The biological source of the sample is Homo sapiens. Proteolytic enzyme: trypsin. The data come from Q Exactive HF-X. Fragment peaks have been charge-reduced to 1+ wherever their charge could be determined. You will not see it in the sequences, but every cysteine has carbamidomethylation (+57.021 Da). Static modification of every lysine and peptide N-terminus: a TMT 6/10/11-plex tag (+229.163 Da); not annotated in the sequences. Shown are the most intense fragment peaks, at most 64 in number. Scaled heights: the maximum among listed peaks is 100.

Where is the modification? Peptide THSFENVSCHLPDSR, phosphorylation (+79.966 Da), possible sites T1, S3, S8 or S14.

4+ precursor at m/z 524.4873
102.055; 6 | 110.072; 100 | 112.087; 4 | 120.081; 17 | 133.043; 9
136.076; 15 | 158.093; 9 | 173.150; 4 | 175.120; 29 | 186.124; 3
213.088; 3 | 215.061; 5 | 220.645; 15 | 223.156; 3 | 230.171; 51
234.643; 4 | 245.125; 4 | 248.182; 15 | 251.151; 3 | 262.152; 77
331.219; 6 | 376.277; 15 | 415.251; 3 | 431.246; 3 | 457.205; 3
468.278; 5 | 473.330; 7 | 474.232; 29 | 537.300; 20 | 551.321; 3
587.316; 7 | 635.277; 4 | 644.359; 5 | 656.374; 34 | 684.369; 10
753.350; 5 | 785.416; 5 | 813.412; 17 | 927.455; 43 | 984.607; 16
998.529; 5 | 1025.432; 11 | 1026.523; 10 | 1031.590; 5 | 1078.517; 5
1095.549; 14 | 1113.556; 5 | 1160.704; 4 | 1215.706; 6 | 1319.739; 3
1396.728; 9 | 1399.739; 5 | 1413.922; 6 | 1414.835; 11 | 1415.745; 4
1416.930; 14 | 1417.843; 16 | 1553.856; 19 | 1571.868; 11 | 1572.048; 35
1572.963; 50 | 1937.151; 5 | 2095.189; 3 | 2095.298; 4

Ion(s) b2 2+ at 234.643, b1 at 331.219 and b2 at 468.278: match for S3, no match for T1. Placement on S3 fits b3 at 635.277 and b6 at 1025.432; placement on S8 does not. Checked against y2 at 262.152, y4 at 474.232 and b6 at 1025.432: S3 fits, no fit for S14. The modification lies on S3, hence THS(ph)FENVSCHLPDSR.

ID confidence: 99%
Marked peaks:
102.055,E immonium
110.072,H immonium
112.087,R-NH3 immonium
120.081,F immonium
133.043,C(cam) immonium
158.093,y1-NH3
175.120,y1
213.088,int(PD)
223.156,int(HL-CO)
230.171,whole tag
234.643,b2 2+
245.125,y2-NH3
251.151,int(HL)
262.152,y2
331.219,b1
457.205,y4-NH3
468.278,b2
474.232,y4
537.300,b3-H3PO4
587.316,y5
635.277,b3
684.369,b4-H3PO4
813.412,b5-H3PO4
927.455,b6-H3PO4
1025.432,b6
1026.523,b7-H3PO4
1113.556,b8-H3PO4